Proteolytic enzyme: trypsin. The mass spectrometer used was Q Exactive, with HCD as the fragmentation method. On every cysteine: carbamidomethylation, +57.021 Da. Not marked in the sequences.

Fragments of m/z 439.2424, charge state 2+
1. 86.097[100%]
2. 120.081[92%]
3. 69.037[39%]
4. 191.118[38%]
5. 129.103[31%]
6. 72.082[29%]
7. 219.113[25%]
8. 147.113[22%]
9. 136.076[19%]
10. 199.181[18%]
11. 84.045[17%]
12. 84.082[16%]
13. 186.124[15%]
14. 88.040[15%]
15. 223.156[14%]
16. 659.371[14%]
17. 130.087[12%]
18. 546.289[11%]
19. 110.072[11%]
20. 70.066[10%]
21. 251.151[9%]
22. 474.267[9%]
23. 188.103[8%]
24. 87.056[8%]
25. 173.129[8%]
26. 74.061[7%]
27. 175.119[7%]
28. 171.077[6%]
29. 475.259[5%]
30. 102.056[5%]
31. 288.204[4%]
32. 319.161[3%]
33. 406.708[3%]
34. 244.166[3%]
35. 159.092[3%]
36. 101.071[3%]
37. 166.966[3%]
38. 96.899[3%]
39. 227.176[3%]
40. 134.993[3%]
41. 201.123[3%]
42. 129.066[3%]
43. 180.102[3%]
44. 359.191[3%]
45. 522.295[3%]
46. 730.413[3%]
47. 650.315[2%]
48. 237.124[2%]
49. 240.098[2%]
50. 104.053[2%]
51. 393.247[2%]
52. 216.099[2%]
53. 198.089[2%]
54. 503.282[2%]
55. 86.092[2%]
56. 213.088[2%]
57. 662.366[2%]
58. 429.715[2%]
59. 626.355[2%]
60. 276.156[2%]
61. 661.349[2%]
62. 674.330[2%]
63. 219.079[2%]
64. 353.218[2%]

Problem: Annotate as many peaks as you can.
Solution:
86.097: immonium L/I
120.081: immonium F
191.118: a(2)
129.103: y(1)-H2O
219.113: b(2)
147.113: y(1)
84.045: immonium Q-NH3
84.082: immonium K-NH3
659.371: y(6)
130.087: y(1)-NH3
546.289: y(5)
101.071: immonium Q
730.413: y(7)
276.156: y(2)

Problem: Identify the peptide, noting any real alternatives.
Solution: FALAQAQ(deam)K
Probability correct: 95%
Lower-ranked matches: FALAQ(deam)AQK [5%]
The site of the modification is ambiguous.

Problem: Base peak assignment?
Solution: Assignment for m/z 86.097: immonium L/I, i.e. the immonium ion of leucine or isoleucine.

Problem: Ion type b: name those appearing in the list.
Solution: b2.

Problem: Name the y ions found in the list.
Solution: y1, y2, y5, y6 and y7.

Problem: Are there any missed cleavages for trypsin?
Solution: None.